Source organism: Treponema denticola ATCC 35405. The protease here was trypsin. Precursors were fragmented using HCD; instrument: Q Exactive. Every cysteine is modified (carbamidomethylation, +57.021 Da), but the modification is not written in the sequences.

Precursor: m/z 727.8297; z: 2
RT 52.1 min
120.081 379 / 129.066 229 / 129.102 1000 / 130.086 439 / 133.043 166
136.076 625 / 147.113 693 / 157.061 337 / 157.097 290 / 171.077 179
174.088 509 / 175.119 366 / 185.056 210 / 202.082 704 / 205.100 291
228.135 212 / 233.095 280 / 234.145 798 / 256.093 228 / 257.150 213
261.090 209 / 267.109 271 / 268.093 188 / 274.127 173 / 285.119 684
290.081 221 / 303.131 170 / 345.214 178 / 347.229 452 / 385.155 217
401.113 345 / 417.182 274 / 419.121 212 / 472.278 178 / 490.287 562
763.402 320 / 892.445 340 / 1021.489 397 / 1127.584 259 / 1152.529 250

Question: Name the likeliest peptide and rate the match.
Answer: NSTMEECIE[+14.0157]LSK (confidence 90%)

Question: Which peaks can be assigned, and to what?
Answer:
y1-H2O	129.10
y1-NH3	130.09
imm C(cam)	133.04
y1	147.11
a2	174.09
b2-NH3	185.06
b2	202.08
TM-CO internal	205.10
TM internal	233.10
y2	234.15
IE[+14.0157] internal	257.15
ME internal	261.09
b3-H2O	285.12
EC internal	290.08
b3	303.13
y3	347.23
EEC-H2O internal	401.11
CIE[+14.0157] internal	417.18
EEC internal	419.12
y4-H2O	472.28
y4	490.29
y6	763.40
y7	892.45
y8	1021.49
y9	1152.53

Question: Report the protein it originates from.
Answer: glutamate formimidoyltransferase (TDE_0296, Q73QZ7), residues 99 to 110.

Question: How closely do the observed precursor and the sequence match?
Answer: m/z (calc) = 727.8287; error = +1.4 ppm.